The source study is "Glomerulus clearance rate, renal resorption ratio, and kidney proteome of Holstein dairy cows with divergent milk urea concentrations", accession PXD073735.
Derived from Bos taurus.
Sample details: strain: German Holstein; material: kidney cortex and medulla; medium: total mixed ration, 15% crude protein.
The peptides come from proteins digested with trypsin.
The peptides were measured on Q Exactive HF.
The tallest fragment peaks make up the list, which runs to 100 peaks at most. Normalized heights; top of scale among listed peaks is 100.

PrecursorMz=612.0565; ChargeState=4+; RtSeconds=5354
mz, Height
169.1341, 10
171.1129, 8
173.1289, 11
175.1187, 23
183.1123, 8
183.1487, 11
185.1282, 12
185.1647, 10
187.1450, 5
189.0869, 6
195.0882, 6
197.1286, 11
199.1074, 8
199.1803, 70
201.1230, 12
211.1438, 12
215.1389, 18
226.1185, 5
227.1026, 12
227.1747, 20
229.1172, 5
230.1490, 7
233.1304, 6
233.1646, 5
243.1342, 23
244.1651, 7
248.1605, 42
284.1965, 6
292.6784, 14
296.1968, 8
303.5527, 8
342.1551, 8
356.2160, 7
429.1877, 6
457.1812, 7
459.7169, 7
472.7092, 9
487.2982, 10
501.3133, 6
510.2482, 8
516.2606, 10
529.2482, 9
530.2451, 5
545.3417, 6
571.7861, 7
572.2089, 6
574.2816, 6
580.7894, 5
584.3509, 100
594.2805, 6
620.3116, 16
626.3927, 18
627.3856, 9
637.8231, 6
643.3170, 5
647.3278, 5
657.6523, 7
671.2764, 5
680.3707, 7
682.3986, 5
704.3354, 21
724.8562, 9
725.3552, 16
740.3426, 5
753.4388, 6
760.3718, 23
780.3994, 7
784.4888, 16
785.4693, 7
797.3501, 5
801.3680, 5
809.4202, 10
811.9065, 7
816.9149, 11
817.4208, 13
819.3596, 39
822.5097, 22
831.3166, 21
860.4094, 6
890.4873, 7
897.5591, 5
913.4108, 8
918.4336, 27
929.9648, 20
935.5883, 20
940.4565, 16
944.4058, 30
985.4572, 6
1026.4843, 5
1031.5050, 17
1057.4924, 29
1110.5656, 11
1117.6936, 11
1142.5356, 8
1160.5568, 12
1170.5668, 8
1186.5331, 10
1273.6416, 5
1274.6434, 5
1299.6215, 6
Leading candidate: AIWSEPELAYEEHHAHGVLTR 90%
Mods: none
Monoisotopic mass: 2444.1873 Da
Mass error: +3.9 ppm
Explained intensity: 16%
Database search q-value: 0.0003
Protein match: Xaa-Arg dipeptidase (PM20D2, G3X6X9)
Position in protein: 44-64
Protein's organism: Bos taurus
Precursor neutral mass: 2444.197 Da
Order not shown by the fragments: A1-I2, W3-E5, P6-E7, E11-H13, G17-T20
Peak identities: 175.1187 is y1; 185.1282 is b2; 545.3417 is y5; 620.3116 is y16 3+; 643.3170 is y11 2+; 682.3986 is y6; 724.8562 is y12 2+; 725.3552 is y12 2+ isotope; 753.4388 is y7; 760.3718 is y13 2+; 816.9149 is y14 2+; 817.4208 is y14 2+ isotope; 890.4873 is y8; 929.9648 is y16 2+; 1142.5356 is b10-H2O; 1160.5568 is b10